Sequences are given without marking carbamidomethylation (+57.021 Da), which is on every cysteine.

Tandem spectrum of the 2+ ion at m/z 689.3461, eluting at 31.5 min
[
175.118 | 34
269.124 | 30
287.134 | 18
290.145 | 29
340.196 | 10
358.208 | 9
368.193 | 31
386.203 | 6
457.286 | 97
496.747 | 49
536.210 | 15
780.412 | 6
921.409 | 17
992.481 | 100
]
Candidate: GAGTVPDAHDPGKR, probability 90%
PTMs: none
Theoretical neutral mass: 1376.6797 Da
Precursor error: -1.5 ppm
Explained intensity: 91%
From protein: Catalase-peroxidase (katG, Q88GQ0)
Species: Pseudomonas putida
Fragment annotation: 175.118 = y1 +R, 457.286 = y4 +PGK, 780.412 = y7 +AHD, 992.481 = y9 +PD, 496.747 = y9 2+, 287.134 = b4, 386.203 = b5 +V, 921.409 = b10, 269.124 = b4-H2O, 368.193 = b5-H2O, 358.208 = a5, 536.210 = internal PDAHD

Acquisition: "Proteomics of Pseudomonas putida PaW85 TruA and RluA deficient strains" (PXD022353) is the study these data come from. This one is from Pseudomonas putida KT2440. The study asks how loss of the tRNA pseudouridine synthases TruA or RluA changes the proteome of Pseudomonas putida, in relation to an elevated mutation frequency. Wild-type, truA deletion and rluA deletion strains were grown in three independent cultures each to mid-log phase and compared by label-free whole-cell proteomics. Sample details: strain: PaW85 (KT2440 isogenic); material: whole cells; genotype: rluA deletion; medium: M9 glucose + casamino acids; time: mid-log phase. The digesting enzyme was trypsin. Recorded on LTQ Orbitrap XL.